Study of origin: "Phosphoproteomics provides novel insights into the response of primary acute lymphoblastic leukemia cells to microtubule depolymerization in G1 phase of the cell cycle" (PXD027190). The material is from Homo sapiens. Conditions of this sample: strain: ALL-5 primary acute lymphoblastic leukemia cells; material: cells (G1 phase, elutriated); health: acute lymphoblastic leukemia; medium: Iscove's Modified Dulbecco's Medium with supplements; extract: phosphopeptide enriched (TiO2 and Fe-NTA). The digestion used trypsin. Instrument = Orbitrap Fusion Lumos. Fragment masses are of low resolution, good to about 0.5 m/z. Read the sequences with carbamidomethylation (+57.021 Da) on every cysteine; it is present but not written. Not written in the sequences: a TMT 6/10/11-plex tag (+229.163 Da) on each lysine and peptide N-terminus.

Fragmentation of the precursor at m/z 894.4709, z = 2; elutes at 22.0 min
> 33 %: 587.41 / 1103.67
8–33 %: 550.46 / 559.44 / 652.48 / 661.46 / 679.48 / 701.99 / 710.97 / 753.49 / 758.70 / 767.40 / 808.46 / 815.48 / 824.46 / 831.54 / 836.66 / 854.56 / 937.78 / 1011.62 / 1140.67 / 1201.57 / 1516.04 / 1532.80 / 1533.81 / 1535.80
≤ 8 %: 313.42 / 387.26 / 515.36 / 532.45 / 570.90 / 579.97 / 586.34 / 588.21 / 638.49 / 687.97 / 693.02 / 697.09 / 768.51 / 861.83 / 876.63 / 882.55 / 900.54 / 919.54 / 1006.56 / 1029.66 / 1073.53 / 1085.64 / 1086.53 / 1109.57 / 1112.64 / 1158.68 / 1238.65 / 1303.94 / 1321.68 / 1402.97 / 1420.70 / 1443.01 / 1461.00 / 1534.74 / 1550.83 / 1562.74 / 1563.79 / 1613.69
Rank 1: KPS(ph)EEEYVIR
Conf.: high, 99%
Mods: phosphorylation on S3
Calculated monoisotopic mass: 1786.9272 Da
Bonds covered: 7 of 9
Source protein: Rho guanine nucleotide exchange factor 6 (ARHGEF6, Q15052)
Annotated peaks:
y3	387.26
y4	550.46
y5	679.48
y6	808.46
y7	937.78
y9	1201.57
b1	587.41
b5	1109.57
b6	1238.65
b9	1613.69
y4-H2O	532.45
y5-H2O	661.46
y7-H2O	919.54
y8-H3PO4	1006.56
y9-H3PO4	1103.67
b3-H3PO4	753.49
b4-H3PO4	882.55
b5-H3PO4	1011.62
b6-H3PO4	1140.67
b6-H3PO4 2+	570.90
b7-H3PO4	1303.94
b7-H3PO4 2+	652.48
b8-H3PO4	1402.97
b9-H3PO4	1516.04
b9-H3PO4 2+	758.70
a1	559.44